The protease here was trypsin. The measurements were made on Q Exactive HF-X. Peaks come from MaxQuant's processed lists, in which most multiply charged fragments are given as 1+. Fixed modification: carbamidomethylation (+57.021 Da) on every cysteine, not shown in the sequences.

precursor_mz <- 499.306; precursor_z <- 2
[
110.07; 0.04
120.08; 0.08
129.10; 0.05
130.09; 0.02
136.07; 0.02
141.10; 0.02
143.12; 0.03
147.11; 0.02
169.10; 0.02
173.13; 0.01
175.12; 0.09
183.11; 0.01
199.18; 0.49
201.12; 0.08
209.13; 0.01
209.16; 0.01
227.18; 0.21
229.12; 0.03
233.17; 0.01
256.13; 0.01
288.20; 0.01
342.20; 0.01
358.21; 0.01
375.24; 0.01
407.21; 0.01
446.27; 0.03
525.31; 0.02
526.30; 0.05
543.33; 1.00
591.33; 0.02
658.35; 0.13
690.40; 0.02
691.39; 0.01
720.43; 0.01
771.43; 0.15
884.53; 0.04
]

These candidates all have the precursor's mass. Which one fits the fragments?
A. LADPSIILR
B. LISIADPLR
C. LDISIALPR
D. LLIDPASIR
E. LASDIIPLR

Final answer: D, LLIDPASIR.

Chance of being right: 99%
Labelled peaks:
m/z 141.10: PA-CO internal
m/z 169.10: PA internal
m/z 173.13: SI-CO internal
m/z 175.12: y1
m/z 183.11: SI-H2O internal
m/z 199.18: a2
m/z 201.12: SI internal
m/z 209.16: b2-H2O
m/z 227.18: b2
m/z 229.12: ID internal
m/z 256.13: PAS internal
m/z 288.20: y2
m/z 358.21: y3-NH3
m/z 375.24: y3
m/z 446.27: y4
m/z 525.31: y5-H2O
m/z 526.30: y5-NH3
m/z 543.33: y5
m/z 658.35: y6
m/z 771.43: y7
m/z 884.53: y8